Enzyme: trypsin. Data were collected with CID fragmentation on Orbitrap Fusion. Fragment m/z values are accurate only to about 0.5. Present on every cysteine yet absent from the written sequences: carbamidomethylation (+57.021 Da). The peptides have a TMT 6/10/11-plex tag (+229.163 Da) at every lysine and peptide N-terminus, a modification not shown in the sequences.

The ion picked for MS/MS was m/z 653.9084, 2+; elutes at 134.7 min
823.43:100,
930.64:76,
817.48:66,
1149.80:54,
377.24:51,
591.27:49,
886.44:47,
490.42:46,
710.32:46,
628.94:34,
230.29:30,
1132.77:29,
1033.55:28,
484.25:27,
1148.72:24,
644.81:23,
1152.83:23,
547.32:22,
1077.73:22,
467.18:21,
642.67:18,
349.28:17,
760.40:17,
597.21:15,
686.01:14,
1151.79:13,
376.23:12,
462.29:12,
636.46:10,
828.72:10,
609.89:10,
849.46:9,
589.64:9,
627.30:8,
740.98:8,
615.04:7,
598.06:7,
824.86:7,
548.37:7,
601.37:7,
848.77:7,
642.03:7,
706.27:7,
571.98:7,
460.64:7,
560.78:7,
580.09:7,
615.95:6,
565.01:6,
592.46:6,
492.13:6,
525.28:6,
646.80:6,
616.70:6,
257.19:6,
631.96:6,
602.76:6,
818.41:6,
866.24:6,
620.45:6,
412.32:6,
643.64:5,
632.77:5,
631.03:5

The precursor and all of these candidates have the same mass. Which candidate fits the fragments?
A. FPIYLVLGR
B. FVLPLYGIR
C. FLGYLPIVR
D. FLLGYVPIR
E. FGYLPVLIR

Answer: C
In terms of matched b and y ions, the counts are 3 for A, 5 for B, 12 for C, 7 for D and 5 for E.

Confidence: 99%
Matched peaks: [(257.19, "y2-NH3"), (349.28, "a1"), (377.24, "b1"), (462.29, "a2"), (467.18, "y4-NH3"), (484.25, "y4"), (490.42, "b2"), (547.32, "b3"), (548.37, "b3 iso1"), (644.81, "precursor-H2O++"), (710.32, "b4"), (760.40, "y6"), (817.48, "y7"), (818.41, "y7 iso1"), (823.43, "b5"), (930.64, "y8"), (1033.55, "b7"), (1132.77, "b8")]